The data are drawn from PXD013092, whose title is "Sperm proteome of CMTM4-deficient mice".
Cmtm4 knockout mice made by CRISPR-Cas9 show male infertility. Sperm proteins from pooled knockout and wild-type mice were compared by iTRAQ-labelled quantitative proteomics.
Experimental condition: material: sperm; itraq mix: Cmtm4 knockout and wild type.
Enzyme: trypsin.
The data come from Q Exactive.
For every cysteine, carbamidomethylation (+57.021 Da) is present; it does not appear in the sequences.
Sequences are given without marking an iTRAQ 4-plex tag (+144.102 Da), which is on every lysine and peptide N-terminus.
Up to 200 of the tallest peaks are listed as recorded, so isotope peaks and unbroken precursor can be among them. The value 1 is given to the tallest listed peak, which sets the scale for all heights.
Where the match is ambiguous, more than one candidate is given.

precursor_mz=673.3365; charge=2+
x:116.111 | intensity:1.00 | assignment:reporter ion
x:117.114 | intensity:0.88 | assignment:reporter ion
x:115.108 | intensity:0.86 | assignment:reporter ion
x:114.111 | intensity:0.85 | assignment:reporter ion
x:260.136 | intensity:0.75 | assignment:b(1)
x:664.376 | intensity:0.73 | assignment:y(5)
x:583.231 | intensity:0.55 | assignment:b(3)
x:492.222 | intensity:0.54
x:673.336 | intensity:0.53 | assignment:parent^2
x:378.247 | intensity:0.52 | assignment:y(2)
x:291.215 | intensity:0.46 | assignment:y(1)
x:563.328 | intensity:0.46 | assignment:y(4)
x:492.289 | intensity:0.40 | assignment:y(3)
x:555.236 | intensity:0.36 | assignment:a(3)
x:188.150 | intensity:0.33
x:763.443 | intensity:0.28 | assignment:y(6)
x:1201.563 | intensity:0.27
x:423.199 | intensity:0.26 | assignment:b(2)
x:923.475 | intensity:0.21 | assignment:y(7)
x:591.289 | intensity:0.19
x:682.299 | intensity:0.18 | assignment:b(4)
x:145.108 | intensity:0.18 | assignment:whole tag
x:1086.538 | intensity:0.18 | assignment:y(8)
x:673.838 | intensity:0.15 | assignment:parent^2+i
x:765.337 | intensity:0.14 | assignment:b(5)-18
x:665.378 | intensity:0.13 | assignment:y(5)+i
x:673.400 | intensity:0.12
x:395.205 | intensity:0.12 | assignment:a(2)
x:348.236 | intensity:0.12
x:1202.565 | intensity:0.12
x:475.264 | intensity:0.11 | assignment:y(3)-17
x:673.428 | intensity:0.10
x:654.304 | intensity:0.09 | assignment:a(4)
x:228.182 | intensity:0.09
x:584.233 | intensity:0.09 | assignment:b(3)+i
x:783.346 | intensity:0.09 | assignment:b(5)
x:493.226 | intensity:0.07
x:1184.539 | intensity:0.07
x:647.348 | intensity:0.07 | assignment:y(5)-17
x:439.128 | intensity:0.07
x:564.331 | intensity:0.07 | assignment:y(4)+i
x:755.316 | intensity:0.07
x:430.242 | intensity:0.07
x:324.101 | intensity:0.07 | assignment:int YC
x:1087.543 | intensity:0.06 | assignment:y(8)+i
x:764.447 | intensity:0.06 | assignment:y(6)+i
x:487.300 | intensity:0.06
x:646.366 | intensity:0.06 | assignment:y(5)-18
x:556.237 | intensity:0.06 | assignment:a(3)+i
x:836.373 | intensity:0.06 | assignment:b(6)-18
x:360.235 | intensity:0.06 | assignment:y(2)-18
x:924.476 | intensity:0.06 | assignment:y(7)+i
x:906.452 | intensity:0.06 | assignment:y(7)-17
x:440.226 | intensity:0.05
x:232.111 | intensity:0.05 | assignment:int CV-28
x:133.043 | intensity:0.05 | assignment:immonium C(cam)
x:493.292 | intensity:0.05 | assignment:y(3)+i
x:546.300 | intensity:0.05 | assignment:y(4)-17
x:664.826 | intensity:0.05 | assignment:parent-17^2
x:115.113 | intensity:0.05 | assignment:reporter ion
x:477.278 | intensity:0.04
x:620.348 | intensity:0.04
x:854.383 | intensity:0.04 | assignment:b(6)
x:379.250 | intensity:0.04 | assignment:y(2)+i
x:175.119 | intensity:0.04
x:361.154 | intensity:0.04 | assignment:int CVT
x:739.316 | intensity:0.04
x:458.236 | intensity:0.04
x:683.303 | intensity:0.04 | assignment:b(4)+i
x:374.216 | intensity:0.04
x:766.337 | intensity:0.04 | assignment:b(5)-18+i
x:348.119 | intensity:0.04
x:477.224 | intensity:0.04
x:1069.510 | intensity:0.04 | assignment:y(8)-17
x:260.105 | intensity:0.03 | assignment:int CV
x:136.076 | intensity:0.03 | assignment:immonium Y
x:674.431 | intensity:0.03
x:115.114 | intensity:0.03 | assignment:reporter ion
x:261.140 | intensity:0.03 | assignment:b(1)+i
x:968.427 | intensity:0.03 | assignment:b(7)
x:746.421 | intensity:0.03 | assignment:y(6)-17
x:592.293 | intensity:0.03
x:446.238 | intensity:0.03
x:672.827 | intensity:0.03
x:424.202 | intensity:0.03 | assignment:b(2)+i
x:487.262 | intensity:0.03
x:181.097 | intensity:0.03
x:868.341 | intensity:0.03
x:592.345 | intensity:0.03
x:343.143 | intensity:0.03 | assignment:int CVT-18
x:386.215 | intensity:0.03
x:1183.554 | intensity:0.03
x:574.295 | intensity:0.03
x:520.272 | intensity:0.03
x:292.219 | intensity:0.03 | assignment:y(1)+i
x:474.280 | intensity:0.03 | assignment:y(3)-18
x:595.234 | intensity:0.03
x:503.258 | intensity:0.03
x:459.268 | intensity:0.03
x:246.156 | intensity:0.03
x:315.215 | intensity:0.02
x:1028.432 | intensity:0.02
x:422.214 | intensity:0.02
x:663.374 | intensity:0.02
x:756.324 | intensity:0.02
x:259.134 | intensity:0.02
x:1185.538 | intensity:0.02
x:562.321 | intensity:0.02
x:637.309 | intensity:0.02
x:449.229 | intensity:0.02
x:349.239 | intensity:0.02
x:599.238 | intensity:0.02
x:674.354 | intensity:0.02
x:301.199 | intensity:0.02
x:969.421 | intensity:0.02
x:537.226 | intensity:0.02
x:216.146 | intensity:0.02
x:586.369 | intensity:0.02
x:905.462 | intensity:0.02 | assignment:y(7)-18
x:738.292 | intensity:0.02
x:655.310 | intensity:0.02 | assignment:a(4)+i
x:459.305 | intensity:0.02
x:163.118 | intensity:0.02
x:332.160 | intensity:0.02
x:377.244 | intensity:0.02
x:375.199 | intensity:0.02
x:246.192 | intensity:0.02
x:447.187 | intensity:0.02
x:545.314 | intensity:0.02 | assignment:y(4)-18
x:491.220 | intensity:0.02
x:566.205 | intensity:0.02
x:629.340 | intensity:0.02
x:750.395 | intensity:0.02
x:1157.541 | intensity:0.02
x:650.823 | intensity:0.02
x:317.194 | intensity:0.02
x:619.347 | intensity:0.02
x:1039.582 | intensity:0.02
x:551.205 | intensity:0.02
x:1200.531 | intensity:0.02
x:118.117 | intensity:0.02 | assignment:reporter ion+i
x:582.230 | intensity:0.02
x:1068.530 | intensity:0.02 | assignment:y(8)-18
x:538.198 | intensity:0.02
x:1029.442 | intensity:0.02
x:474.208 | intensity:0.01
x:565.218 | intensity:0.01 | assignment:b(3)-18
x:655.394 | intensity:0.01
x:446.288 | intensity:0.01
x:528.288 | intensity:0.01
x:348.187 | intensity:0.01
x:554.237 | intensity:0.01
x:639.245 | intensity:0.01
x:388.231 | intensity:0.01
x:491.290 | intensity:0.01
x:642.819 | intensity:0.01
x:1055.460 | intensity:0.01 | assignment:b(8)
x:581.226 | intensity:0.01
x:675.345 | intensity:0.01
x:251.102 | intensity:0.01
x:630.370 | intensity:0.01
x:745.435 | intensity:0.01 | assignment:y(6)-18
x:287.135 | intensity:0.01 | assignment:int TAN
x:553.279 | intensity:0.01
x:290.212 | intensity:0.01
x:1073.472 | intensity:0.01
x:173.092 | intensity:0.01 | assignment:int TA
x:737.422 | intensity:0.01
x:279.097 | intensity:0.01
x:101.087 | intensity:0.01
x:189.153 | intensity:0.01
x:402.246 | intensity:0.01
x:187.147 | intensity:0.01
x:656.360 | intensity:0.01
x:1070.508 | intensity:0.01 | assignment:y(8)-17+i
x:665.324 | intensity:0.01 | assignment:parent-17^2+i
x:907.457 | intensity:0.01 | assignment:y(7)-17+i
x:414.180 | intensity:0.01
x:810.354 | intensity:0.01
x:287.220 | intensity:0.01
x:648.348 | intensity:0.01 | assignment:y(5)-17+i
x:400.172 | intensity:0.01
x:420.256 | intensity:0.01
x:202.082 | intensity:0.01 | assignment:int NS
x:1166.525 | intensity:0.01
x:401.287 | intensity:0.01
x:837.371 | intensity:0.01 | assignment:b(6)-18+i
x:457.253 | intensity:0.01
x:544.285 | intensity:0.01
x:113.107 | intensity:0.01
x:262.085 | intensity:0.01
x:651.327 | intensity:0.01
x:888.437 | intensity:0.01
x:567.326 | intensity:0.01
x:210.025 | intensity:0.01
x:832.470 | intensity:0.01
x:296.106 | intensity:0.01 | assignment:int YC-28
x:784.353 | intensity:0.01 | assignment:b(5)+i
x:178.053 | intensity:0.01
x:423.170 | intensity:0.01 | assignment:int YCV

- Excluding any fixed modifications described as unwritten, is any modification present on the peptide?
  No modifications to list.

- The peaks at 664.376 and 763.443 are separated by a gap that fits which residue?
  That is a gap of 99.067, so it matches valine (V) (residue mass 99.068).

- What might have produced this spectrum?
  {"DYCVTANSK": "99%"}

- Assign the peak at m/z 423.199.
  m/z 423.199 is due to b(2), that is, the first 2 residues (DY), charge 1+.

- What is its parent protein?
  L-lactate dehydrogenase A chain (Ldha, P06151), residues 82 to 90.

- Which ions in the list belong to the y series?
  y1, y2, y3, y4, y5, y6, y7 and y8.

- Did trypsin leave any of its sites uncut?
  None were missed.